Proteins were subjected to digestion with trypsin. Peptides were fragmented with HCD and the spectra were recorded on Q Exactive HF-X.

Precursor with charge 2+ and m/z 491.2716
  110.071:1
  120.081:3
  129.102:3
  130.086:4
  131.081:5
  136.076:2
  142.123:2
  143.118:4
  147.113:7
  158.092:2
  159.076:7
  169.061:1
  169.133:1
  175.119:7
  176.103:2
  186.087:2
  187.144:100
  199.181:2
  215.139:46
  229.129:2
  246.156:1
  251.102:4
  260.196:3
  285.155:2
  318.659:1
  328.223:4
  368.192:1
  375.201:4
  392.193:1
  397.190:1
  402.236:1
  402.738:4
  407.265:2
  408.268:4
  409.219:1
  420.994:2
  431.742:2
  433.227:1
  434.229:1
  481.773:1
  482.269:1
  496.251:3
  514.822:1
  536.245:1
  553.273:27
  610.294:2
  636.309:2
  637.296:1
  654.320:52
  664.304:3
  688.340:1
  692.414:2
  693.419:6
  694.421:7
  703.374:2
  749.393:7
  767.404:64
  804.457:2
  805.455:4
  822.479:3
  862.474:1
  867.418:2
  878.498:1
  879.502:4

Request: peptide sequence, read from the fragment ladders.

The precursor m/z of 491.2716 at charge 2+ translates to a neutral mass of 980.529 Da.

From the C-terminus, the y series, with water plus one proton (19.018) as its origin:
y1 175.119: +156.101 = R
y2 246.156: +71.037 = A
y3 409.219: +163.063 = Y
y4 496.251: +87.032 = S
y5 553.273: +57.022 = G
y6 654.320: +101.047 = T
y7 767.404: +113.084 = L/I
The last y ion falls 214.13 short of MH+, which corresponds to a gap, perhaps L/I + T

b ladder, read from the N-terminal end, beginning with a proton (1.007):
b2 215.139: +214.132 = a gap, perhaps L/I + T
b3 328.223: +113.084 = L/I

The steps fix <gap 214.132>LTGSYAR, where a mass stands for residues that they leave open. L = Leu or Ile.

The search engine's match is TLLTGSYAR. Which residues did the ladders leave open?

214.132 = TL (calculated 214.132)
Its calculated mass is 980.529 Da, and the precursor gives 980.529.

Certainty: 0.99
Assignments: {"int TG-28": 131.081, "immonium Y": 136.076, "y1-17": 158.092, "int TG": 159.076, "y1": 175.119, "a2": 187.144, "b2": 215.139, "y2-17": 229.129, "y2": 246.156, "int SY": 251.102, "y6-18^2+": 318.659, "b3": 328.223, "y7-18^2+": 375.201, "y3-17": 392.193, "y3": 409.219, "y8-18^2+": 431.742, "prec-18^2+": 482.269, "y4": 496.251, "y5-17": 536.245, "y5": 553.273, "y6-18": 636.309, "y6-17": 637.296, "y6": 654.320, "y7-18": 749.393, "y7": 767.404, "y8-18": 862.474}